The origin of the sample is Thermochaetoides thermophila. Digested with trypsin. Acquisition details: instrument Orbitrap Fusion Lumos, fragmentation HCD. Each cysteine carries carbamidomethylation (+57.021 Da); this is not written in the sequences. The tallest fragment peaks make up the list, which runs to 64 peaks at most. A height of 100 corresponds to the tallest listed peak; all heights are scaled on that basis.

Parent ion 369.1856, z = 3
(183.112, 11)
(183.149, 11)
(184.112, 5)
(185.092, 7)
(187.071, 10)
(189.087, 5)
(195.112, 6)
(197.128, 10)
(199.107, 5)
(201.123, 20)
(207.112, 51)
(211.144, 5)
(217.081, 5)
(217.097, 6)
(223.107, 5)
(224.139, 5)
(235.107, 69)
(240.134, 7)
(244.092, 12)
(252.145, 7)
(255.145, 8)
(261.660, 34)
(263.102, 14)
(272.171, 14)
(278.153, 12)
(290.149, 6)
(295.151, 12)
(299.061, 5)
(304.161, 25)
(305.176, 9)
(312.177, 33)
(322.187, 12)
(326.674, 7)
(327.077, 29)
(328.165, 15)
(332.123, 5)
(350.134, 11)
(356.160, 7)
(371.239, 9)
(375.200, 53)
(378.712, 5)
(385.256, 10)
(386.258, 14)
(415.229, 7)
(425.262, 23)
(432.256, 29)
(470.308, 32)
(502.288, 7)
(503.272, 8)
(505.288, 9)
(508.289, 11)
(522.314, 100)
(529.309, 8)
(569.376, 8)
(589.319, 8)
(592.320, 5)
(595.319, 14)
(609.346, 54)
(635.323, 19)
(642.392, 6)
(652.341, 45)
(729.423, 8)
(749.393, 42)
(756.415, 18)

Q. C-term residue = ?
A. Arginine [R].

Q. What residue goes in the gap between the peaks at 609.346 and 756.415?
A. The difference is 147.069, which corresponds to phenylalanine (F), residue mass 147.068.

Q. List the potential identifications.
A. {"YADFSPLHR": "99%"}

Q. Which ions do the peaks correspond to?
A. 522.31 is y4 | 235.11 is b2 | 609.35 is y5 | 207.11 is a2 | 261.66 is y4^2 | 312.18 is y2 | 425.26 is y3 | 756.42 is y6 | 263.10 is internal DF | 295.15 is y2-NH3 | 350.13 is b3 | 183.15 is internal PL-CO | 187.07 is internal AD | 505.29 is y4-NH3 | 305.18 is y5^2 | 185.09 is internal SP | 217.10 is b2-H2O | 332.12 is b3-H2O | 211.14 is internal PL | 378.71 is y6^2 | 592.32 is y5-NH3

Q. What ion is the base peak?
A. m/z 522.314, ion y4, the last 4 residues (PLHR), charge 1+.

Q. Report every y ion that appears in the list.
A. y2, y3, y4, y5 and y6.